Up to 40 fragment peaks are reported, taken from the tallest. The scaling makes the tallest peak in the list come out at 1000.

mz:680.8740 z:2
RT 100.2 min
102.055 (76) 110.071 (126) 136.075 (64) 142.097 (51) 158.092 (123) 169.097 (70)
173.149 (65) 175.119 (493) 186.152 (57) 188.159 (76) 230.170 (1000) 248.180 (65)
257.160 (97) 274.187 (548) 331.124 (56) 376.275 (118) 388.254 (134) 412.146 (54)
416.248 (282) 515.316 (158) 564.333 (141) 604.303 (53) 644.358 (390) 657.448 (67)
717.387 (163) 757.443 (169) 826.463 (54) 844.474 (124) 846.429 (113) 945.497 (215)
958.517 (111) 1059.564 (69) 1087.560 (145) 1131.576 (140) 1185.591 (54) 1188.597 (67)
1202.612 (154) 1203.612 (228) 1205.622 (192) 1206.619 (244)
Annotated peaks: y(1) +R 175.119; y(2) +V 274.187; y(5) +SNE 604.303; y(6) +I 717.387; y(7) +E 846.429; y(8) +V 945.497; b(1) +[TMT6plex]-W 416.248; b(2) +V 515.316; b(3) +E 644.358; b(4) +I 757.443; b(5) +S 844.474; b(6) +N 958.517; b(7) +E 1087.560; y(1)-NH3 158.092; y(2)-NH3 257.160; b(5)-H2O 826.463; a(1) 388.254; a(7) 1059.564; int. SNE 331.124; immonium E 102.055; intact tag 230.170
Likeliest peptide: [TMT6plex]-WVEISNEVR
Confidence: almost certain
Modified residues: a TMT 6/10/11-plex tag on the N-terminus
Chemical formula: C58[13C]4H98N15[15N]O18
Error: -1.1 ppm
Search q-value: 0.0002
Source protein: Nucleolar transcription factor 1 (Ubtf, P25976)
Residues: 72-80
Taxon: Mus musculus

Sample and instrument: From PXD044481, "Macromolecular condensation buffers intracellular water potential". The biological source of the sample is Mus musculus. Sample details: material: primary lung fibroblasts; tmt channels: control, hypoosmotic, hyperosmotic, low temperature, high temperature (duplicates) mixed in one run. Protein cleavage by trypsin. MS2 spectra: HCD, acquired on Q Exactive.